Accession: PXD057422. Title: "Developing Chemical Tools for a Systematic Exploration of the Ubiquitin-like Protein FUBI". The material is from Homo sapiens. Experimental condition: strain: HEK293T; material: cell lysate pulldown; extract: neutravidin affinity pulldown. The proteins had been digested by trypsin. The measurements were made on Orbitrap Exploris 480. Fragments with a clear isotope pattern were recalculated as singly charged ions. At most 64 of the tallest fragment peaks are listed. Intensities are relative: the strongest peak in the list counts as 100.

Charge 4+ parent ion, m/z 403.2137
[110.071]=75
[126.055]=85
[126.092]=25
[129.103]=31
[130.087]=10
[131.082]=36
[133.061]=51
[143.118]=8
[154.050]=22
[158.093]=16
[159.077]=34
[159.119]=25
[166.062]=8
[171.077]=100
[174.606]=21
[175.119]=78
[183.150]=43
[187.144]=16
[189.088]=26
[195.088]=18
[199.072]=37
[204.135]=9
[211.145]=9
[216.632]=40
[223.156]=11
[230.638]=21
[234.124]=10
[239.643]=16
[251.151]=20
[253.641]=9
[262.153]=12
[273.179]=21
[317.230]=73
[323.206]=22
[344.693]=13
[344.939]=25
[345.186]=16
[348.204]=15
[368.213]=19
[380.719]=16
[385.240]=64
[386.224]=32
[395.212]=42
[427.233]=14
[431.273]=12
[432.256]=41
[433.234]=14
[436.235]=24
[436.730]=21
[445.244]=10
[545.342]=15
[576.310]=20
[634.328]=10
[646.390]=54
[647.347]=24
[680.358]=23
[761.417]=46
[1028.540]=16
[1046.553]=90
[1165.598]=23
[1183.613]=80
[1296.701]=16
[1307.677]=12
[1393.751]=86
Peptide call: no peptide assigned
Precursor neutral mass: 1608.826 Da